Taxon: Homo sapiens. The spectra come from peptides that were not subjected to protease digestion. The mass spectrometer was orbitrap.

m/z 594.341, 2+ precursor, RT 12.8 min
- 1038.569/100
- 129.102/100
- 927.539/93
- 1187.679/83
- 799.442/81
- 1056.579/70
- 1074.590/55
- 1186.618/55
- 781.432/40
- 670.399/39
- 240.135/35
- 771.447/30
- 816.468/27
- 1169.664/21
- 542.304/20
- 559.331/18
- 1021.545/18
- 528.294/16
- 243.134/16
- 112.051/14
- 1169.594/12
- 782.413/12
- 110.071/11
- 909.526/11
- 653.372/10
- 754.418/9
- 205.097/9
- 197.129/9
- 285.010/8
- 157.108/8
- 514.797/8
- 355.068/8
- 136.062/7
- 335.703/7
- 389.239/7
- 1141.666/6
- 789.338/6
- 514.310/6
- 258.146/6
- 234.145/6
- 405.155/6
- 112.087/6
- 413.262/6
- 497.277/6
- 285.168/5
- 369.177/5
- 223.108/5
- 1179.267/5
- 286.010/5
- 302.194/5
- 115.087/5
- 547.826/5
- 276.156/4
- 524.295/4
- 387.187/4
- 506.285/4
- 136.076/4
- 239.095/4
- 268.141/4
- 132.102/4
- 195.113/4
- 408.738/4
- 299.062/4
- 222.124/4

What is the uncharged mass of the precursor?
Taking the proton mass 1.00728 off the m/z and then multiplying by 2 gives 1186.667 Da.

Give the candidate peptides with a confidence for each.
* RQKEKEKEL: very strong

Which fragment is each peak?
112.087 (Imm-R-NH3), 132.102 (y1), 240.135 (int. KE-H2O), 243.134 (y2-H2O), 258.146 (int. KE), 268.141 (b2-NH3), 285.168 (b2), 335.703 (b5^2), 369.177 (int. EKE-H2O), 387.187 (int. EKE), 389.239 (y3), 413.262 (b3), 514.310 (a4), 524.295 (b4-H2O), 542.304 (b4), 653.372 (b5-NH3), 670.399 (b5), 771.447 (a6), 781.432 (b6-H2O), 782.413 (b6-NH3), 799.442 (b6), 909.526 (b7-H2O), 927.539 (b7), 1038.569 (b8-H2O), 1056.579 (b8), 1187.679 (prec)

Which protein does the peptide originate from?
Protein PRRC2C (PRRC2C, Q9Y520), residues 569 to 577.

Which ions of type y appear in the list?
y1 and y3.